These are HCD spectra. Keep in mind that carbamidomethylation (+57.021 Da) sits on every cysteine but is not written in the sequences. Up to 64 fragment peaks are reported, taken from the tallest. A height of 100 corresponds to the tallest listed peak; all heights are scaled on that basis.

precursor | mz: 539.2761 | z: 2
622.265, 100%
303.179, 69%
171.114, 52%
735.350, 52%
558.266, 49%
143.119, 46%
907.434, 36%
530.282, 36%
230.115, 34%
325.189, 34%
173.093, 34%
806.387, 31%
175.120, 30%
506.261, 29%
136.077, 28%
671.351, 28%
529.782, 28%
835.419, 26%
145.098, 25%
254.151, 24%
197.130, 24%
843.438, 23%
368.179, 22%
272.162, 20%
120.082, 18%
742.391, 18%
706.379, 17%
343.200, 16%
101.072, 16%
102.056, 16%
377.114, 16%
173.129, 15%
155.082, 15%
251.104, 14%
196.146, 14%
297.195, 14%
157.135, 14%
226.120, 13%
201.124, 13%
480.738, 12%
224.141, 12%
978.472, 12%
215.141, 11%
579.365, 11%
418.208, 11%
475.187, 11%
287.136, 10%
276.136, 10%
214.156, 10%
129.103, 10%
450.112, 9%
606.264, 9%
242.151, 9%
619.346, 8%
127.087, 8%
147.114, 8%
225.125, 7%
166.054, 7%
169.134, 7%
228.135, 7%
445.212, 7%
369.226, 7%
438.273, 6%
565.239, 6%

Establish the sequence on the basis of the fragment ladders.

The precursor has m/z 539.2761 and charge 2+, which gives a neutral mass of 1076.538 Da.

The y ladder begins at 19.018 (water plus a proton) and is read from the C-terminus:
y1 175.120: +156.102 = R
y2 303.179: +128.059 = Q
y3 418.208: +115.029 = D
y4 565.239: +147.031 = M(+15.99)
y5 622.265: +57.026 = G
y6 735.350: +113.085 = L/I
y7 806.387: +71.037 = A
y8 907.434: +101.047 = T
y9 978.472: +71.038 = A
Step from the final y ion to the whole peptide (MH+): 99.07 = V

Reading the b ions from the N-terminus, with a proton (1.007) as the start:
b2 171.114: +170.107 = possibly A + V, or G + L/I (order not shown)
b3 272.162: +101.048 = T
b4 343.200: +71.038 = A

Match = VATAIGM(ox)DQR, mass (calc.) = 1076.528 Da. The steps do not tell L from I, so the letters chosen there are not shown by the ladders.

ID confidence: 99%
Ions assigned:
- y1, 175.120
- y2, 303.179
- y3, 418.208
- y4, 565.239
- y5, 622.265
- y6, 735.350
- y6++, 368.179
- y7, 806.387
- y8, 907.434
- y9, 978.472
- b2, 171.114
- b3, 272.162
- b4, 343.200
- y5-CH4SO, 558.266
- y6-CH4SO, 671.351
- y7-CH4SO, 742.391
- y8-CH4SO, 843.438
- y8-H2O++, 445.212
- y9-H2O++, 480.738
- b3-H2O, 254.151
- b4-H2O, 325.189
- b5-H2O, 438.273
- a2, 143.119
- internal AT-CO, 145.098
- internal AT-H2O, 155.082
- internal AT, 173.093
- internal AIG, 242.151
- imm Q, 101.072